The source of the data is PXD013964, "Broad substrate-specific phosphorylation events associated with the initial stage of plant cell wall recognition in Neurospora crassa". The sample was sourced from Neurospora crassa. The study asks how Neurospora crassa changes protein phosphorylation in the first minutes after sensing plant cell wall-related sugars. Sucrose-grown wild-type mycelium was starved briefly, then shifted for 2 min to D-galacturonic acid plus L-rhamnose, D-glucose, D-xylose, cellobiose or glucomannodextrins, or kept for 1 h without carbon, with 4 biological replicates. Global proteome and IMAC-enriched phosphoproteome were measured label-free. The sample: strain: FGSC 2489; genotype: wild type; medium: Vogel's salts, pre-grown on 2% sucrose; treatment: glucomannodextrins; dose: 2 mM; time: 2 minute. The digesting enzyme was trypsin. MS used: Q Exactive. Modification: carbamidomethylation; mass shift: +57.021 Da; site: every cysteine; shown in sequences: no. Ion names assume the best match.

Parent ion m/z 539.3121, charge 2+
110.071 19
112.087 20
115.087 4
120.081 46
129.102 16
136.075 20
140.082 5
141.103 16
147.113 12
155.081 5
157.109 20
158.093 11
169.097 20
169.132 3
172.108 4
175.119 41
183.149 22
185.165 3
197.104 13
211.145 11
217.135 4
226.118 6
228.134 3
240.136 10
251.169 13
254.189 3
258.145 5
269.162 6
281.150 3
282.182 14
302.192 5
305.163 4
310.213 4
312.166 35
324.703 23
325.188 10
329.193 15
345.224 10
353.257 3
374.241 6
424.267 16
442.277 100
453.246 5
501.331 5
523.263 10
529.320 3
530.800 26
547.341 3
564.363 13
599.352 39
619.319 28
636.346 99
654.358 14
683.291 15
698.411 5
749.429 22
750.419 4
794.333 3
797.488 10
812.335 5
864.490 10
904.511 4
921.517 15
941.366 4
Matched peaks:
175.119,y1+
329.193,y3+
442.277,y4+
654.358,y6+
864.490,y8+
921.517,y9+
424.267,b4+
636.346,b6+
749.429,b7+
157.109,y1-H2O+
158.093,y1-NH3+
312.166,y3-NH3+
750.419,y7-NH3+
197.104,b2-NH3+
619.319,b6-NH3+
530.800,precursor-NH3++
155.081,internal GP
183.149,internal PL-CO
211.145,internal PL
112.087,imm(R-NH3)
Candidates:
#1 RGPLPDLPGR [0.99]
Modified residues: none | Formula: C47H80N16O13 | Calculated mass: 1076.6091 Da | Precursor mass error: +0.5 ppm | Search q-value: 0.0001 | Taxon: Neurospora crassa | Measured neutral mass: 1076.610 Da